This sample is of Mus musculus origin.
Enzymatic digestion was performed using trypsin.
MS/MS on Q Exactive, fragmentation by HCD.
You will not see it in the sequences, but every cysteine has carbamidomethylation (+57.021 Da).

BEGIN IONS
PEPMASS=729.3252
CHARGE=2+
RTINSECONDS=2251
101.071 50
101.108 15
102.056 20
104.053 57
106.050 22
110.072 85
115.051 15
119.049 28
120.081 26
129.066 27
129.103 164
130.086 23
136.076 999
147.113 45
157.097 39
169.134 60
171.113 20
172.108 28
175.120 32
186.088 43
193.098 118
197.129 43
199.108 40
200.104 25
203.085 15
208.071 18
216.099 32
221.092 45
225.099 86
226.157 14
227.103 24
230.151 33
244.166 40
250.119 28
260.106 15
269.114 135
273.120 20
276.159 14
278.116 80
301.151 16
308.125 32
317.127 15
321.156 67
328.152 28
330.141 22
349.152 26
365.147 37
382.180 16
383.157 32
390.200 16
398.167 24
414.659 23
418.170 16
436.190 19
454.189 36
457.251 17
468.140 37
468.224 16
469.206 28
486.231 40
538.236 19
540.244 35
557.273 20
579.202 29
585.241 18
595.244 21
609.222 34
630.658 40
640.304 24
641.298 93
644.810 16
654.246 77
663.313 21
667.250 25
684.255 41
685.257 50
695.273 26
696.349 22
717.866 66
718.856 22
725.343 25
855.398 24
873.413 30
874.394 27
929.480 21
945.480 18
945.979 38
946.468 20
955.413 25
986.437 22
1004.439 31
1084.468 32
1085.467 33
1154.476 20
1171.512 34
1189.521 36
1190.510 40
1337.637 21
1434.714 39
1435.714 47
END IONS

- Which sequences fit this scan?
  1. GVGSNAATSQMAGGYS [almost certain, 99%]

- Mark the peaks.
  y1	106.05
y2	269.11
y4	383.16
y5	454.19
y6	585.24
b2	157.10
b4	301.15
b6	486.23
b7	557.27
b10	873.41
b11	1004.44
b14	1189.52
y3-18	308.13
y4-18	365.15
y5-18	436.19
y7-18	695.27
b5-17	398.17
b6-18	468.22
b6-17	469.21
b7-17	540.24
b8-18	640.30
b8-17	641.30
b10-18	855.40
b11-18	986.44
b14-18	1171.51
a2	129.10
int. GG	115.05
int. AG	129.07
int. NA	186.09
int. GY-28	193.10
int. MA	203.09
int. SQ	216.10
int. GY	221.09
int. QM	260.11
int. SNA	273.12
int. GGY	278.12
int. MAGG	317.13
int. GSNA	330.14
int. AGGY	349.15
imm. Q	101.07
imm. M	104.05
imm. Y	136.08